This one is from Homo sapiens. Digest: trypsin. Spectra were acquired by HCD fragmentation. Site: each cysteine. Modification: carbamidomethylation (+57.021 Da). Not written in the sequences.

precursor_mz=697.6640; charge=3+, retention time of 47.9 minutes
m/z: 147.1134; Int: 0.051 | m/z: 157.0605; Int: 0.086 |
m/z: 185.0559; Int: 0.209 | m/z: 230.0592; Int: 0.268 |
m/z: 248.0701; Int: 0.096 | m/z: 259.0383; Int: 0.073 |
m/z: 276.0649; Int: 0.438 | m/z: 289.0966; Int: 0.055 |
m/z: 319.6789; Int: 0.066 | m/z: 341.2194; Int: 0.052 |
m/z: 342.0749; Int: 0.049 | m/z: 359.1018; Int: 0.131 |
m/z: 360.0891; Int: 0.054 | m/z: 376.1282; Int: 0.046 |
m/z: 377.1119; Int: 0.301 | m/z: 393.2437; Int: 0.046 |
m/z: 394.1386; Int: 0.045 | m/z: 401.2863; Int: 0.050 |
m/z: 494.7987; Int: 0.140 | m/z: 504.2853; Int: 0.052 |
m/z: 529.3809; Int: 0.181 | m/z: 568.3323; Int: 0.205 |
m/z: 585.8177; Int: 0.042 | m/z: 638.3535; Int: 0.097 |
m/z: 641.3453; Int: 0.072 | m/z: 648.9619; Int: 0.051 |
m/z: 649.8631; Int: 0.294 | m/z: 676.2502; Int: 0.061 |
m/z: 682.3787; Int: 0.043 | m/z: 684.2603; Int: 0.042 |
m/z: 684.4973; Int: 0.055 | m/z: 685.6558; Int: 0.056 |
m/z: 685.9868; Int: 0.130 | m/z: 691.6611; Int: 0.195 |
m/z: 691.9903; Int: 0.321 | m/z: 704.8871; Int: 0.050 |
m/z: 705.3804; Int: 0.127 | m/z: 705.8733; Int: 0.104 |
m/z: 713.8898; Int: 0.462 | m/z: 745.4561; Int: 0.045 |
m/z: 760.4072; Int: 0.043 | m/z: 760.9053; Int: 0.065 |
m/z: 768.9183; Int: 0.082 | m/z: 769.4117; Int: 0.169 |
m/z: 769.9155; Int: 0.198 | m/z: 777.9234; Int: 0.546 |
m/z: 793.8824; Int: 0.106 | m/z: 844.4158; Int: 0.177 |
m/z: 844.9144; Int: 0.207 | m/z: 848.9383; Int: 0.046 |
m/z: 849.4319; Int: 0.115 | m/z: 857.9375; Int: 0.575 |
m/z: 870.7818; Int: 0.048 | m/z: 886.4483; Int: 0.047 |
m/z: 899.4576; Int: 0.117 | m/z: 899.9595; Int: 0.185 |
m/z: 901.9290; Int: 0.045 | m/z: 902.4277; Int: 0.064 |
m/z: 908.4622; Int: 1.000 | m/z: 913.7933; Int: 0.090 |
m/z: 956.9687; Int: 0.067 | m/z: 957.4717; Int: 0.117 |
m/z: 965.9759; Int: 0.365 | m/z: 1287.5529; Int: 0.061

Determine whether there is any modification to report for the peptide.
No, none.

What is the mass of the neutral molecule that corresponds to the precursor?
Neutral mass = 3 × (m/z − 1.00728) = 2089.970 Da.

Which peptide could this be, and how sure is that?
CDTCQQYFSRTDRLLK
Reliability: high

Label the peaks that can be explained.
| m/z | ion |
|---|---|
| 147.1134 | y1 |
| 248.0701 | a2 |
| 276.0649 | b2 |
| 289.0966 | CQ internal |
| 359.1018 | b3-H2O |
| 377.1119 | b3 |
| 494.7987 | y8^2+ |
| 529.3809 | y4 |
| 568.3323 | y9^2+ |
| 641.3453 | y10-NH3^2+ |
| 649.8631 | y10^2+ |
| 691.6611 | precursor-H2O^3+ |
| 691.9903 | precursor-NH3^3+ |
| 704.8871 | y11-H2O^2+ |
| 705.3804 | y11-NH3^2+ |
| 713.8898 | y11^2+ |
| 745.4561 | y6 |
| 768.9183 | y12-H2O^2+ |
| 769.4117 | y12-NH3^2+ |
| 769.9155 | y12-NH3^2+ 13C |
| 777.9234 | y12^2+ |
| 848.9383 | y13-H2O^2+ |
| 849.4319 | y13-NH3^2+ |
| 857.9375 | y13^2+ |
| 899.4576 | y14-H2O^2+ |
| 899.9595 | y14-H2O^2+ 13C |
| 908.4622 | y14^2+ |
| 956.9687 | y15-H2O^2+ |
| 957.4717 | y15-H2O^2+ 13C |
| 965.9759 | y15^2+ |

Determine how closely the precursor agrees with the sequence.
The calculated value is m/z 697.6631, and the resulting error is +1.4 ppm.

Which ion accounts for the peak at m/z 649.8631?
The ion observed at m/z 649.8631 is y10^2+. It represents the last 10 residues (YFSRTDRLLK), charge 2+.